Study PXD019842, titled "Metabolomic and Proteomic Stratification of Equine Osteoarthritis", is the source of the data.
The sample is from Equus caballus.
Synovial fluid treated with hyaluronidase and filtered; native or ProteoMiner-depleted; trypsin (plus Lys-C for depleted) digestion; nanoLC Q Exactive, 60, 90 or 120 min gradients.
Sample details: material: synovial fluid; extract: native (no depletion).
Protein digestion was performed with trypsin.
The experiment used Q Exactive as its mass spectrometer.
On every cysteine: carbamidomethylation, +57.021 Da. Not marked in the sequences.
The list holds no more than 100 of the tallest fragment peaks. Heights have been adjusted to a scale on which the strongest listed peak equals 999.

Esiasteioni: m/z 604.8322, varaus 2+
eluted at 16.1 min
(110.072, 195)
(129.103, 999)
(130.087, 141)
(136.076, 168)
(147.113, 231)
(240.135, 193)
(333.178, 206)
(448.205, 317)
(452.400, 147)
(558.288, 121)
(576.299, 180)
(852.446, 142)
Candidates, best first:
#1 KEVYIKN[Deamidated]GEK, probability 98%
Modified residues: deamidation on N7; Formula: C54H89N13O18; Precursor mass error: +4.1 ppm; Share of listed intensity explained: 89%; Bonds covered: 5 of 9; Residues the ladder does not order: K1-V3, Y4-I5, G8-E9
Assignments: 129.103 y1-H2O, 130.087 y1-NH3, 136.076 Y immonium, 147.113 y1, 240.135 b2-H2O, 333.178 y3, 448.205 y4, 558.288 y5-H2O, 576.299 y5, 852.446 y7